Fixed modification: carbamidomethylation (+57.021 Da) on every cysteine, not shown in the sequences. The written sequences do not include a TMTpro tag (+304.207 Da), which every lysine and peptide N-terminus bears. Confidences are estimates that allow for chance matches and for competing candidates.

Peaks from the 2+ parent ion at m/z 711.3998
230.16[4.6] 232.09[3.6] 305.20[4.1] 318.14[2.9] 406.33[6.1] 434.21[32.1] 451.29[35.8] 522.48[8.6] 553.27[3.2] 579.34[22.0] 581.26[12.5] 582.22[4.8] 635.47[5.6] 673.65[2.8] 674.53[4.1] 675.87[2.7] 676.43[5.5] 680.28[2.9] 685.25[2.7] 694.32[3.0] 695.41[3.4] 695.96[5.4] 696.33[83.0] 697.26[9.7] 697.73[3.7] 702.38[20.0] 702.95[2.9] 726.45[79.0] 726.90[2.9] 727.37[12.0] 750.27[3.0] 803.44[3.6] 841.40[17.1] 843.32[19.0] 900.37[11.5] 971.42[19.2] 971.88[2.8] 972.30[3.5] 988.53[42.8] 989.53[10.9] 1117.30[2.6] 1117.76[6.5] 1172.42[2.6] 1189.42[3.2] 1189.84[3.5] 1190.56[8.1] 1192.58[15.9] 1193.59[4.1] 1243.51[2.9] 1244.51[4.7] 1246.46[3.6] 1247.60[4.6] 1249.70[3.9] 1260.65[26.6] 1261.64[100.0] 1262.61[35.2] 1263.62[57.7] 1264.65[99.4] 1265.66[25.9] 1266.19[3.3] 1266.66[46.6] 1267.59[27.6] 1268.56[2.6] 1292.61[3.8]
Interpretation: EFDFGAK [0.99]
Molecular formula: C54[13C]14H102N10[15N]4O18 | Theoretical neutral mass: 1420.7848 Da | Precursor mass error: +0.2 ppm | Bonds covered: 6 of 6 | From protein: 3-isopropylmalate dehydrogenase (leuB, A0A291QGM3) | Precursor neutral mass: 1420.785 Da | Order taken from the database: none
Fragment assignments:
mz,ion
406.33,a1
434.21,b1
451.29,y1
522.48,y2
553.27,a2
579.34,y3
581.26,b2
582.22,b2 M+1
696.33,b3
697.26,b3 M+1
702.38,parent-H2O^2+
726.45,y4
841.40,y5
843.32,b4
900.37,b5
971.42,b6
988.53,y6
989.53,y6 M+1

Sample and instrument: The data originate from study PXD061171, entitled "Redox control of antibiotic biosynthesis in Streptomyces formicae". Source species: Streptomyces formicae. Sample conditions: material: whole-cell biomass; medium: SFM agar; time: 5 days growth. Cleaved with trypsin. Instrument used: Orbitrap Eclipse. Fragmentation used: CID. Fragment m/z values are accurate only to about 0.5.